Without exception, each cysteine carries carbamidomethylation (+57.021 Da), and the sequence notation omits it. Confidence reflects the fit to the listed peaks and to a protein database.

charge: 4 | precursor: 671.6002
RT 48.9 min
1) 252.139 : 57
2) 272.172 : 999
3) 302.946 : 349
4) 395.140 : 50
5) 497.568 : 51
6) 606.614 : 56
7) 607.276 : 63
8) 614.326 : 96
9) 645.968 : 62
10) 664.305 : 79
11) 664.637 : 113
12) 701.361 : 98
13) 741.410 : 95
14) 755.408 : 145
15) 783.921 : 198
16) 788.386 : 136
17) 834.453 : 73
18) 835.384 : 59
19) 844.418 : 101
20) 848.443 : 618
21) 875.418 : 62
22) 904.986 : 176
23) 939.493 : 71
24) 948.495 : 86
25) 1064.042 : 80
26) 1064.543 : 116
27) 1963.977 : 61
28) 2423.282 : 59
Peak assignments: 272.172 = y2; 614.326 = y6; 701.361 = y7; 755.408 = b14^2; 783.921 = b15^2; 788.386 = y8; 848.443 = b16^2; 875.418 = y9; 904.986 = b17^2; 939.493 = b18-H2O^2; 948.495 = b18^2; 1064.042 = b21^2; 1064.543 = b21^2+i
Proposed peptide: TLRQQTSSRPPASVGELSSSGLGDPR (good, 90%)
Chemical formula: C110H187N37O41; Precursor error: +1.2 ppm; Share of listed intensity explained: 68%; Bonds covered: 9 of 25; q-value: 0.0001; From protein: Zinc finger CCCH domain-containing protein 4 (ZC3H4, Q9UPT8); Measured neutral mass: 2682.372 Da; Order taken from the database: T1-V14, L22-D24, P25-R26

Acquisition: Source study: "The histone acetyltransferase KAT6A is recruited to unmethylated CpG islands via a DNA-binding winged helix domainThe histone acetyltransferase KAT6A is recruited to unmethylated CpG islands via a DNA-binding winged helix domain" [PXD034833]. The sample was sourced from Homo sapiens. Conditions of this sample: strain: HEK293; material: cells; extract: FLAG immunoprecipitation. The peptides result from digestion with trypsin. Fragmentation was carried out by HCD, with Q Exactive HF as the instrument.